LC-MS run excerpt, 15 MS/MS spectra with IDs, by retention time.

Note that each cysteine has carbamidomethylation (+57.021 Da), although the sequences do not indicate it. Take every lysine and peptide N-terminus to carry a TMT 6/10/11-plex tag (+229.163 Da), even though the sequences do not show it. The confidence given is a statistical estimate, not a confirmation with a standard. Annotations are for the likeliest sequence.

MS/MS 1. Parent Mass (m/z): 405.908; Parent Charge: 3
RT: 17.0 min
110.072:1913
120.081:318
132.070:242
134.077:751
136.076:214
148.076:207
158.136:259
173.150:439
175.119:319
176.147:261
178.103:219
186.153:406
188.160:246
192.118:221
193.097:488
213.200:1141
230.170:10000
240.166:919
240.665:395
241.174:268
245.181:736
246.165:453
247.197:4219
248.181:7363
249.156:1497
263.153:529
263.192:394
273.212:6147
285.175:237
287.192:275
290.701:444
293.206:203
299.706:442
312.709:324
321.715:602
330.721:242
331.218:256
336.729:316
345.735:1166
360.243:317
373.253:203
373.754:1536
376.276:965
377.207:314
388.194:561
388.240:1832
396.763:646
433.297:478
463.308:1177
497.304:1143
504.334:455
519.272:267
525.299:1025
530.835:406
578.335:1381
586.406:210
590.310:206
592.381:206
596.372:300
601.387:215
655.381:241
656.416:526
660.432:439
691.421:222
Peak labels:
mz,ion
376.276,y1 +K
463.308,y2 +S
578.335,y3 +D
691.421,y4 +L
331.218,b1 +T
388.240,b2 +G
525.299,b3 +H
263.153,b3²⁺
377.207,b5²⁺ +LD
360.243,a2
497.304,a3
110.072,Imm-H
230.170,tag ion
Proposed peptide: TGHLDSK 0.99
Modifications: only the fixed ones | Elemental formula: C47[13C]8H92N12[15N]2O16 | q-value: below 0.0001 | Protein: Diaminopimelate decarboxylase (lysA, Q31RM5)

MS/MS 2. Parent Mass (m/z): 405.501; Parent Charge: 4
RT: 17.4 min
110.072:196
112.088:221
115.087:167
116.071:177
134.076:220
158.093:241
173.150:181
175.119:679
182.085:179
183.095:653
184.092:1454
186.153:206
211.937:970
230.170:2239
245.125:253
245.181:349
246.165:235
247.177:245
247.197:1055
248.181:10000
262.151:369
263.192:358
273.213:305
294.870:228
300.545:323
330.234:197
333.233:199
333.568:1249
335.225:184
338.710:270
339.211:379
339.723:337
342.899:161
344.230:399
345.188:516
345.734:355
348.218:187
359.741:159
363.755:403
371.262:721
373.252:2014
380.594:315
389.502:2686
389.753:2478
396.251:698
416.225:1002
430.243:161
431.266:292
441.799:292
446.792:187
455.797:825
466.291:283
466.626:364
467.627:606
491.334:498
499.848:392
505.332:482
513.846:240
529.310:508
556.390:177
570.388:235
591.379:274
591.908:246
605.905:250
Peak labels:
mz,ion
175.119,y1 +R
262.151,y2 +S
513.846,b5²⁺
342.899,b5³⁺
570.388,b6²⁺ +L
380.594,b6³⁺
605.905,b7²⁺ +A
158.093,y1-NH3
245.125,y2-NH3
345.188,y3-CH4SO
416.225,y4-CH4SO
529.310,y5-CH4SO
363.755,b2-NH3²⁺
455.797,b4-NH3²⁺
505.332,b5-NH3²⁺
389.502,p-CH4SO⁴⁺
112.088,Imm-R-NH3
230.170,tag ion
389.753,p-CH4SO⁴⁺ 13C
Proposed peptide: KRPSVLAM(ox)SR 0.90
Modifications: oxidation on M8 | Elemental formula: C64[13C]8H129N19[15N]2O18S | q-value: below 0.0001 | Protein: Transketolase (Synpcc7942_0538, Q31QU9)

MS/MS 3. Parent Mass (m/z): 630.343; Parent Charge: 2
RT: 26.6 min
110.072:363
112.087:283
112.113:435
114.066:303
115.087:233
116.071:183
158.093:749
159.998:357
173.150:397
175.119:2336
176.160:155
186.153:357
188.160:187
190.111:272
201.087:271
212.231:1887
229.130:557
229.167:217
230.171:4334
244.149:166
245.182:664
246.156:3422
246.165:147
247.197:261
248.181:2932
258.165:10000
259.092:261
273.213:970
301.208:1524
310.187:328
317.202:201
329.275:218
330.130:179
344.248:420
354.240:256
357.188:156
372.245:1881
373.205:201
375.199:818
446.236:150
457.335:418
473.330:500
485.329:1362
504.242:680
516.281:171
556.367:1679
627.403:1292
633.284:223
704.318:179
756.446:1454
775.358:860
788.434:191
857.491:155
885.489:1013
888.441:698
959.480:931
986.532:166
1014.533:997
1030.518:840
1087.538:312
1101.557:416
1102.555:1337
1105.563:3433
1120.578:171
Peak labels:
mz,ion
175.119,y1 +R
246.156,y2 +A
375.199,y3 +E
504.242,y4 +E
633.284,y5 +E
704.318,y6 +A
775.358,y7 +A
888.441,y8 +I
959.480,y9 +A
301.208,b1 +A
372.245,b2 +A
485.329,b3 +I
556.367,b4 +A
627.403,b5 +A
756.446,b6 +E
885.489,b7 +E
1014.533,b8 +E
158.093,y1-NH3
229.130,y2-NH3
357.188,y3-H2O
273.213,a1
344.248,a2
457.335,a3
857.491,a7
986.532,a8
201.087,AE internal
259.092,EE internal
330.130,AEE internal
112.087,Imm-R-NH3
230.171,tag ion
Proposed peptide: AAIAAEEEAR 0.99
Modifications: only the fixed ones | Elemental formula: C50[13C]4H91N14[15N]O19 | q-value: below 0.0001

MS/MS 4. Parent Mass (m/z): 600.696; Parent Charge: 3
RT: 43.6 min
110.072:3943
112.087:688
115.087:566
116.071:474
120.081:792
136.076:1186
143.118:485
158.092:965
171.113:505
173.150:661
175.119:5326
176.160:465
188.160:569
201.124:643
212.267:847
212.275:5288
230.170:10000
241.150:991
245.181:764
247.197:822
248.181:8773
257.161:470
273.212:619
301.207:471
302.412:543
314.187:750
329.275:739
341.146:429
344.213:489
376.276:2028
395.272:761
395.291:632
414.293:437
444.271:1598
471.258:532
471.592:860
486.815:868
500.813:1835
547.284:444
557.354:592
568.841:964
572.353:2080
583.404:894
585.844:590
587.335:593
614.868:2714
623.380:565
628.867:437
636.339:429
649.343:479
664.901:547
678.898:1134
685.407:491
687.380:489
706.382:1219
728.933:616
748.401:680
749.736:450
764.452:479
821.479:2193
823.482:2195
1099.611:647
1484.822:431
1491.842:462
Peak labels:
mz,ion
175.119,y1 +R
572.353,y5
687.380,y6 +D
1099.611,y10
728.933,y11²⁺ +K
344.213,b1 +N
444.271,b4²⁺ +KGE
500.813,b5²⁺ +L
557.354,b6²⁺ +I
614.868,b7²⁺ +D
678.898,b8²⁺ +Q
158.092,y1-NH3
257.161,y2-NH3
112.087,Imm-R-NH3
230.170,tag ion
Proposed peptide: NKGELIDQVAVR 0.99
Modifications: only the fixed ones | Elemental formula: C73[13C]8H140N20[15N]2O23 | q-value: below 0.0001 | Protein: Bacterial nucleoid protein Hbs (Synpcc7942_2248, Q31KZ1)

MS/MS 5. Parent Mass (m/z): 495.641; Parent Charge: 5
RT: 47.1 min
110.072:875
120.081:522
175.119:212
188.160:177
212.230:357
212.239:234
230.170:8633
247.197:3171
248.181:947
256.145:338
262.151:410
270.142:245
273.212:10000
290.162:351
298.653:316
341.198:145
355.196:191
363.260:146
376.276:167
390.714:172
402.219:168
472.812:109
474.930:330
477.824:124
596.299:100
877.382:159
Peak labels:
mz,ion
175.119,y1 +R
262.151,y2 +S
877.382,y7
402.219,b2 +DG
270.142,b3²⁺ +H
596.299,b4 +G
298.653,b4²⁺
355.196,b5²⁺ +L
390.714,b6²⁺ +A
110.072,Imm-H
120.081,Imm-F
230.170,tag ion
Proposed peptide: DGHGLAFFDGTHLYEHADSR 0.90
Modifications: only the fixed ones | Elemental formula: C107[13C]4H157N30[15N]O34 | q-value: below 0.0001 | Protein: 1,4-alpha-glucan branching enzyme GlgB (glgB, P16954)

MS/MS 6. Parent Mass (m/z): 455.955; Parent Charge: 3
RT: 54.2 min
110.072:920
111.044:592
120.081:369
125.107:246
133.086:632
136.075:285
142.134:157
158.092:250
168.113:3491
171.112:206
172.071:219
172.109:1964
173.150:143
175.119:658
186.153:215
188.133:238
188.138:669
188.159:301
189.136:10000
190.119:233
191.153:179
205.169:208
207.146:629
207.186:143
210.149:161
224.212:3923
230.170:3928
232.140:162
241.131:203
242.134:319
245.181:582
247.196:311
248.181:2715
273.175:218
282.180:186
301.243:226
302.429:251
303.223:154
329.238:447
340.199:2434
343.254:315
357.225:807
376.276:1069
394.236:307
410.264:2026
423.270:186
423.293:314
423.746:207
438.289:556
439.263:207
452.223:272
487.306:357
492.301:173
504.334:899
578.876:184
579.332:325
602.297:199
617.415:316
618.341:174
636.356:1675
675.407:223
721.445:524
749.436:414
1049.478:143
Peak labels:
mz,ion
376.276,y1 +K
504.334,y2 +Q
617.415,y3 +L
329.238,b1 +V
492.301,b2 +Y
579.332,b3 +S
636.356,b4 +G
749.436,b5 +I
487.306,y2-NH3
618.341,b4-H2O
301.243,a1
721.445,a5
136.075,Imm-Y
230.170,tag ion
Proposed peptide: VYSGILQK 0.90
Modifications: only the fixed ones | Elemental formula: C58[13C]8H110N12[15N]2O16 | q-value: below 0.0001 | Protein: Elongation factor G (fusA, Q31PV4)

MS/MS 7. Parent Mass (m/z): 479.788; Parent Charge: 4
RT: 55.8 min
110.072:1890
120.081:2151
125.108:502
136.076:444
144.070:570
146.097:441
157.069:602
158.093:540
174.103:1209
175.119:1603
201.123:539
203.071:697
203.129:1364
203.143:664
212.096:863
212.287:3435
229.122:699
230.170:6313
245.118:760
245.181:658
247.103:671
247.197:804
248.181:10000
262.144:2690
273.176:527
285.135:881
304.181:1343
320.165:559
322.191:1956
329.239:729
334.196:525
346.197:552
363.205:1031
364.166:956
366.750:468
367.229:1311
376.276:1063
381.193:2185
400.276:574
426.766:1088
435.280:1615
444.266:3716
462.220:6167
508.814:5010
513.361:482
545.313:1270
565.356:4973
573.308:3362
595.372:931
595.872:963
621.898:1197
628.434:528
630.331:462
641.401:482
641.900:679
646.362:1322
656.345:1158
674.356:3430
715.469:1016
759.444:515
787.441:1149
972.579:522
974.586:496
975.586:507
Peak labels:
mz,ion
376.276,y1 +K
366.750,y4²⁺ +SLR
435.280,y5²⁺ +H
508.814,y6²⁺ +F
565.356,y7²⁺ +I
621.898,y8²⁺ +I
329.239,b1 +V
444.266,b2 +D
573.308,b3 +E
674.356,b4 +T
787.441,b5 +I
628.434,y3-NH3
715.469,y4-NH3
426.766,y5-NH3²⁺
656.345,b4-H2O
545.313,a3
646.362,a4
759.444,a5
110.072,Imm-H
120.081,Imm-F
230.170,tag ion
Proposed peptide: VDETIIFHSLRK 0.99
Modifications: only the fixed ones | Elemental formula: C82[13C]8H148N20[15N]2O23 | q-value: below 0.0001

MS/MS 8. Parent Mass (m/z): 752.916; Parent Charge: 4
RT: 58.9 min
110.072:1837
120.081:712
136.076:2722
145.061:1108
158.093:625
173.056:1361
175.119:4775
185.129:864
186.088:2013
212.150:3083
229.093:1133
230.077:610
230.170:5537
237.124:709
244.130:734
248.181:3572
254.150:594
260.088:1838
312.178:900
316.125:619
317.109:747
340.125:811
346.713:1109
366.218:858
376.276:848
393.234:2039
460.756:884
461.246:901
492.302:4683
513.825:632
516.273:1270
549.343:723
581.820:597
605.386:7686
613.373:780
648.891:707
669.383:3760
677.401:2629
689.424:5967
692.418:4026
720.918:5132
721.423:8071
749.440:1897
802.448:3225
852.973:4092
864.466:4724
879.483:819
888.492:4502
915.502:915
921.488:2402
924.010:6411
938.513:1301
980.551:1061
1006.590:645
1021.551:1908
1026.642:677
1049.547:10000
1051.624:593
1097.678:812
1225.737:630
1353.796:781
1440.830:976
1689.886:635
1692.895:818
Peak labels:
mz,ion
175.119,y1 +R
312.178,y2 +H
669.383,y5 +PFL
1026.642,y6 +K
513.825,y6²⁺
1097.678,y7 +A
549.343,y7²⁺
1225.737,y8 +Q
613.373,y8²⁺
648.891,y9²⁺ +A
1353.796,y10 +G
677.401,y10²⁺
1440.830,y11 +S
720.918,y11²⁺
802.448,y12²⁺ +Y
852.973,y13²⁺ +T
888.492,y14²⁺ +A
924.010,y15²⁺ +A
980.551,y16²⁺ +I
393.234,b1 +Y
492.302,b2 +V
605.386,b3 +L
692.418,b4 +S
749.440,b5 +G
864.466,b6 +D
921.488,b7 +G
1049.547,b8 +Q
158.093,y1-NH3
879.483,y14-H2O²⁺
915.502,y15-NH3²⁺
1021.551,a8
145.061,SG internal
173.056,GD internal
185.129,IA internal
186.088,GQ internal
230.077,GDG internal
244.130,AAT internal
260.088,SGD internal
317.109,SGDG internal
110.072,Imm-H
120.081,Imm-F
136.076,Imm-Y
230.170,tag ion
721.423,y11²⁺ 13C
Proposed peptide: YVLSGDGQIAATYSGAQAKPFLHR 0.99
Modifications: only the fixed ones | Elemental formula: C131[13C]8H216N34[15N]2O38 | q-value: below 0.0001 | Protein: Gamma-glutamyl phosphate reductase (proA, Q31KX4)

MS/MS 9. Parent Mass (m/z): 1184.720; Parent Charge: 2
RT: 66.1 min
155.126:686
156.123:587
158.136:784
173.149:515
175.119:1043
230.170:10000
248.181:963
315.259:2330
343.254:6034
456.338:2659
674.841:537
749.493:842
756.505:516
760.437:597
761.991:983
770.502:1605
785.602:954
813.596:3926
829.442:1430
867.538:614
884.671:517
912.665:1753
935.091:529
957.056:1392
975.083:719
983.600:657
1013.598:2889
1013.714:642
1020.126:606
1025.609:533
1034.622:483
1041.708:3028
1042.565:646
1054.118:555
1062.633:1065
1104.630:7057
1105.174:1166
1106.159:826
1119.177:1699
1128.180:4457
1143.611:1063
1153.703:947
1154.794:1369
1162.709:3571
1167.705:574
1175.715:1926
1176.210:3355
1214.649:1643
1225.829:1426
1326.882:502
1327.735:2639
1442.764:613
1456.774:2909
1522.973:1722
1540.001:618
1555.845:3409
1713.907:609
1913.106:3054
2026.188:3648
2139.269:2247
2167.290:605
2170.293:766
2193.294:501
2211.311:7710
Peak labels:
mz,ion
829.442,y8
1042.565,y10 +GR
1143.611,y11 +T
1214.649,y12 +A
1327.735,y13 +L
1456.774,y14 +E
1555.845,y15 +V
1913.106,y16 +K
957.056,y16²⁺
2026.188,y17 +I
1013.598,y17²⁺
343.254,b1 +I
456.338,b2 +I
813.596,b3 +K
912.665,b4 +V
1041.708,b5 +E
1154.794,b6 +L
1225.829,b7 +A
1326.882,b8 +T
1540.001,b10 +GR
770.502,b10²⁺
983.600,b14²⁺
1062.633,b16²⁺ +TG
1119.177,b17²⁺ +L
1522.973,b10-NH3
761.991,b10-NH3²⁺
867.538,b12-NH3²⁺
975.083,b14-NH3²⁺
1025.609,b15-NH3²⁺
1054.118,b16-NH3²⁺
315.259,a1
785.602,a3
884.671,a4
1013.714,a5
1175.715,p-H2O²⁺
1176.210,p-NH3²⁺
230.170,tag ion
Proposed peptide: IIKVELATGRPNTNTGLL 0.99
Modifications: only the fixed ones | Elemental formula: C100[13C]8H188N26[15N]2O30 | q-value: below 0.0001 | Protein: Phycobilisome 7.8 kDa linker polypeptide, allophycocyanin-associated, core (apcC, P06114)

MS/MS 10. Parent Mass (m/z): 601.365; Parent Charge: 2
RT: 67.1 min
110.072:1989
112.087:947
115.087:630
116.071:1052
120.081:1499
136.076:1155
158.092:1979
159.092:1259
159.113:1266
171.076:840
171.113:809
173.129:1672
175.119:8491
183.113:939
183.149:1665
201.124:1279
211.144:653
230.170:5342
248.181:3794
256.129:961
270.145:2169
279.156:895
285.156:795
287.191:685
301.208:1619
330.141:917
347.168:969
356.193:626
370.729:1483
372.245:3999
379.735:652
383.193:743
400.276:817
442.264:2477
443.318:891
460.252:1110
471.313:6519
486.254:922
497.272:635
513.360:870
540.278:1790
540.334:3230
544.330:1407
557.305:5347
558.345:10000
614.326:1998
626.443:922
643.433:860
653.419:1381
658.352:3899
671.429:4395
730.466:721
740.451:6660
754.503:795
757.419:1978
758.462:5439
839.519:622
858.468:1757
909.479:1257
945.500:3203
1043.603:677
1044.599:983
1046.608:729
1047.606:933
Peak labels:
mz,ion
175.119,y1 +R
287.191,b1 +G
400.276,b2 +I
513.360,b3 +L
626.443,b4 +L
754.503,b6 +AG
158.092,y1-NH3
112.087,Imm-R-NH3
159.092,Imm-W
230.170,tag ion
Proposed peptide: GILLAGWSR 0.90
Modifications: only the fixed ones | Elemental formula: C53[13C]4H93N14[15N]O13 | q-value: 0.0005
Likely interfering peptide: AAVSLSVSTVTPLGDR/3 at m/z 601.34, with y3 347.168, b2 372.245, y4 460.252, b3 471.313, y5 557.305, b4 558.345, y6 658.352, b5 671.429, y7 757.419, b6 758.462, y8 858.468, y9 945.500

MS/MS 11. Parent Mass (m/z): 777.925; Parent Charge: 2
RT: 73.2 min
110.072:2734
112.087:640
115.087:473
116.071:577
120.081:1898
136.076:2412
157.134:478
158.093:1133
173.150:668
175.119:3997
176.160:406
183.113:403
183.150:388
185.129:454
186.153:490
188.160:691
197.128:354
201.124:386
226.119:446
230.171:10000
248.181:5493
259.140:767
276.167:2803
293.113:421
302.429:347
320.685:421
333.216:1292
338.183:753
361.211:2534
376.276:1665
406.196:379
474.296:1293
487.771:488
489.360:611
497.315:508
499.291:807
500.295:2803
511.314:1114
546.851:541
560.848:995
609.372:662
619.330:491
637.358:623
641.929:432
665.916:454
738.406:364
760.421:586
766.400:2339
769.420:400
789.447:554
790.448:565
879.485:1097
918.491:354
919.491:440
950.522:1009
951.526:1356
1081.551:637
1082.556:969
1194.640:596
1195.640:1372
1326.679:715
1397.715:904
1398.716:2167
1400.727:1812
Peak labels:
mz,ion
175.119,y1 +R
276.167,y2 +T
789.447,y7
918.491,y8 +E
1081.551,y9 +Y
1194.640,y10 +L
361.211,b1 +M
474.296,b2 +L
637.358,b3 +Y
766.400,b4 +E
879.485,b5 +I
950.522,b6 +A
158.093,y1-NH3
259.140,y2-NH3
333.216,a1
738.406,a4
406.196,LYE internal
112.087,Imm-R-NH3
136.076,Imm-Y
230.171,tag ion
790.448,y7 13C
Proposed peptide: MLYEIAISETR 0.99
Modifications: only the fixed ones | Elemental formula: C66[13C]4H116N15[15N]O21S | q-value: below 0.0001

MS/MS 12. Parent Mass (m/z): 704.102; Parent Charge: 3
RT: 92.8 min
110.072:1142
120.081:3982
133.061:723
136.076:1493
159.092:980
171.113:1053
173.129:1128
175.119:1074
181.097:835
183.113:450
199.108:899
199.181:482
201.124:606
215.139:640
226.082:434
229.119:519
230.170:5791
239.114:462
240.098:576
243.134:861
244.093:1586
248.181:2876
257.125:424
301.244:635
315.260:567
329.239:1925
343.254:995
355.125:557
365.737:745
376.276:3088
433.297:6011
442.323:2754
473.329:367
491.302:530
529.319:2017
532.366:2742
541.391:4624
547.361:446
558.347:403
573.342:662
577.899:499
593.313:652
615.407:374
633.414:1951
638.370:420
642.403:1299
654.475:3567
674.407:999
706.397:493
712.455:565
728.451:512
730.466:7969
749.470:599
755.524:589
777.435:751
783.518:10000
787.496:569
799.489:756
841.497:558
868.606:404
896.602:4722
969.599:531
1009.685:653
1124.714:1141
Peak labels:
mz,ion
376.276,y1 +K
433.297,y2 +G
532.366,y3 +V
633.414,y4 +T
730.466,y5 +P
365.737,y5²⁺
329.239,b1 +V
442.323,b2 +L
541.391,b3 +V
654.475,b4 +L
783.518,b5 +E
896.602,b6 +L
1009.685,b7 +I
1124.714,b8 +D
615.407,y4-H2O
712.455,y5-H2O
841.497,y6-NH3
301.244,a1
755.524,a5
868.606,a6
171.113,PT-CO internal
173.129,TV-CO internal
181.097,PT-H2O internal
183.113,TV-H2O internal
199.108,PT internal
201.124,TV internal
215.139,LE-CO internal
229.119,ID internal
243.134,LE internal
244.093,DQ internal
257.125,QQ internal
230.170,tag ion
Proposed peptide: VLVLELIDQQPTVGK 0.99
Modifications: only the fixed ones | Elemental formula: C91[13C]8H170N20[15N]2O27 | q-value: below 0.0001

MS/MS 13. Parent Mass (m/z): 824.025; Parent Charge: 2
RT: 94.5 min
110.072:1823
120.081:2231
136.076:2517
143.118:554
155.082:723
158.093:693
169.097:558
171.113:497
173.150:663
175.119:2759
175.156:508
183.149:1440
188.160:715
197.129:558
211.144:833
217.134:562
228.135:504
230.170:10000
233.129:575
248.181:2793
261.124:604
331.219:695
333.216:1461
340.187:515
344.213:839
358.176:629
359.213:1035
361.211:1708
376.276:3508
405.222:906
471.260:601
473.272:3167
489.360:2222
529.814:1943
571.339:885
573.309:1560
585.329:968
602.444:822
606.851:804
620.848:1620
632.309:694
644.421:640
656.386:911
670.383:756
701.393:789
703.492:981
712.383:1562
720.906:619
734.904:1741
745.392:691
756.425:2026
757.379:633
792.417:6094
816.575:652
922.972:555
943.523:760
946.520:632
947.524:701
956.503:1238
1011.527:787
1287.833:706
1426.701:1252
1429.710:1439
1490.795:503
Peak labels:
mz,ion
376.276,y1 +K
489.360,y2 +L
602.444,y3 +L
703.492,y4 +T
816.575,y5 +L
361.211,b1 +M
333.216,a1
136.076,Imm-Y
230.170,tag ion
Proposed peptide: MPPYILTLLK 0.99
Modifications: only the fixed ones | Elemental formula: C74[13C]8H137N13[15N]2O17S | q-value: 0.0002

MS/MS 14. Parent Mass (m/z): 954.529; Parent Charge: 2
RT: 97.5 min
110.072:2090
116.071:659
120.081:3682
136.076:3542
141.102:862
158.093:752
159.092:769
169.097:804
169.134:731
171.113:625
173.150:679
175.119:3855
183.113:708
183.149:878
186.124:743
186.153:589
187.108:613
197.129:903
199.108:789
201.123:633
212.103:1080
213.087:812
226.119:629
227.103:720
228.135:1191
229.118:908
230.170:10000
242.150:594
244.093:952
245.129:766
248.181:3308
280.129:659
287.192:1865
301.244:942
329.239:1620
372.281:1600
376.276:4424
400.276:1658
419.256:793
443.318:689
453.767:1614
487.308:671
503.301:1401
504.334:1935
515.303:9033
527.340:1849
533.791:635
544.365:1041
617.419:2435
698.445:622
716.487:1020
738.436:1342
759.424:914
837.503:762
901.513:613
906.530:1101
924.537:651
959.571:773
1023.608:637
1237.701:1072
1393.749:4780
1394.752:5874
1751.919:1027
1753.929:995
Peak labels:
mz,ion
175.119,y1 +R
901.513,y8
1393.749,y12
287.192,b1 +G
400.276,b2 +L
515.303,b3 +D
759.424,b5 +PF
158.093,y1-NH3
372.281,a2
487.308,a3
120.081,Imm-F
230.170,tag ion
1394.752,y12 13C
Proposed peptide: GLDPFFTALAETQLR 0.90
Modifications: only the fixed ones | Elemental formula: C85[13C]4H139N20[15N]O25 | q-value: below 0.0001

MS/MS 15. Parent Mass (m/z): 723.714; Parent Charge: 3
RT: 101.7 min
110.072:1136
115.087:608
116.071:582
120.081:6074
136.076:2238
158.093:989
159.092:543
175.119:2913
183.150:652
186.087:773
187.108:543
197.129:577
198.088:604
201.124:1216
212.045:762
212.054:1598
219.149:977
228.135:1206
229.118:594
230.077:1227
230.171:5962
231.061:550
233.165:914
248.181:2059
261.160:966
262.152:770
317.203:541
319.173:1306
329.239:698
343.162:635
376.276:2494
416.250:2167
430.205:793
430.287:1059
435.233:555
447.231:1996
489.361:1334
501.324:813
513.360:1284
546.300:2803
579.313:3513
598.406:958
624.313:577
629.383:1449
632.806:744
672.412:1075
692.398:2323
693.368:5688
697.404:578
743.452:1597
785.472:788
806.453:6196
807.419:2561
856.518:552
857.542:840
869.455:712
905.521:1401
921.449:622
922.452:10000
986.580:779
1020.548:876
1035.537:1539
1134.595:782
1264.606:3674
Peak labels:
mz,ion
175.119,y1 +R
262.152,y2 +S
319.173,y3 +G
447.231,y4 +Q
546.300,y5 +V
693.368,y6 +F
806.453,y7 +L
905.521,y8 +V
1020.548,y9 +D
1134.595,y10 +N
416.250,b1 +W
579.313,b2 +Y
692.398,b3 +L
807.419,b4 +D
922.452,b5 +D
1035.537,b6 +L
1264.606,b8 +ND
158.093,y1-NH3
430.205,y4-NH3
186.087,QG internal
201.124,LD-CO internal
228.135,LN internal
229.118,LD internal
230.077,ND internal
231.061,DD internal
233.165,LF-CO internal
261.160,LF internal
343.162,DLN internal
120.081,Imm-F
136.076,Imm-Y
159.092,Imm-W
230.171,tag ion
Proposed peptide: WYLDDLNDVLFVQGSR 0.99
Modifications: only the fixed ones | Elemental formula: C97[13C]4H150N23[15N]O29 | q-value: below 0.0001

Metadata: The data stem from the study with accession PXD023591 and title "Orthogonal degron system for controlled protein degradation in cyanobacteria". The sample material stems from Synechococcus elongatus PCC 7942 = FACHB-805. Sample conditions: strain: PCC 7942; method: TMT labelling, nanoLC-MS/MS Q Exactive HF-X, HCD DDA; mixed conditions: uninduced, 2 h induced, 4 h induced degron system (3 replicates each). Enzyme used for proteolysis: trypsin.